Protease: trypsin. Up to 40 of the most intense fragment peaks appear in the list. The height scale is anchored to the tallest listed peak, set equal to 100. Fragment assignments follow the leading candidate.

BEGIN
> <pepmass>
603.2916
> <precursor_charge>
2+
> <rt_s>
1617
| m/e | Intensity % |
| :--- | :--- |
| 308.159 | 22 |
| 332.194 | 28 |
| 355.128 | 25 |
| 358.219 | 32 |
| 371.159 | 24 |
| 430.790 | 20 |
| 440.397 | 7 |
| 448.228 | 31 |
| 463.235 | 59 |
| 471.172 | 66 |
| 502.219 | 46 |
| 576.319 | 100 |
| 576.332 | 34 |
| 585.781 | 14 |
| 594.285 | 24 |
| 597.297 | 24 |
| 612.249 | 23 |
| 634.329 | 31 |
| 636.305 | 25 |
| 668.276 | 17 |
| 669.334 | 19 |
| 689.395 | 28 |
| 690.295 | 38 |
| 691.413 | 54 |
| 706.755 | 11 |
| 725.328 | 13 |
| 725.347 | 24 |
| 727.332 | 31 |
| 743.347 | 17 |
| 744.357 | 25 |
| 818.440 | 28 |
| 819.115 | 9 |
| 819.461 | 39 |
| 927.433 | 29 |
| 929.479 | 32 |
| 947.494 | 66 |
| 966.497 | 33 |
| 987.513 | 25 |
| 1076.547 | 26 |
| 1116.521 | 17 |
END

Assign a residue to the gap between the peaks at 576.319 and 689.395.
They sit 113.076 apart, and that matches leucine or isoleucine (L/I) (residue mass 113.084).

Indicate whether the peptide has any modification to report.
None.

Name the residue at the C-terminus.
The residue is lysine (K).

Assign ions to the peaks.
332.194: y3, 358.219: internal-ILM, 463.235: y4, 576.319: y5, 594.285: precursor-H2O 2+, 612.249: b5-H2O, 689.395: y6, 725.328: b6-H2O, 743.347: b6, 818.440: y7, 929.479: y8-H2O, 947.494: y8, 1076.547: y9

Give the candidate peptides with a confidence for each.
EEEEILMANK
Confidence: very high
Other contenders: none

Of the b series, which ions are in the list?
b6.

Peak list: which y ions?
y3, y4, y5, y6, y7, y8 and y9.

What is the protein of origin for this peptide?
Angiomotin (AMOT, Q4VCS5), residues 730 to 739.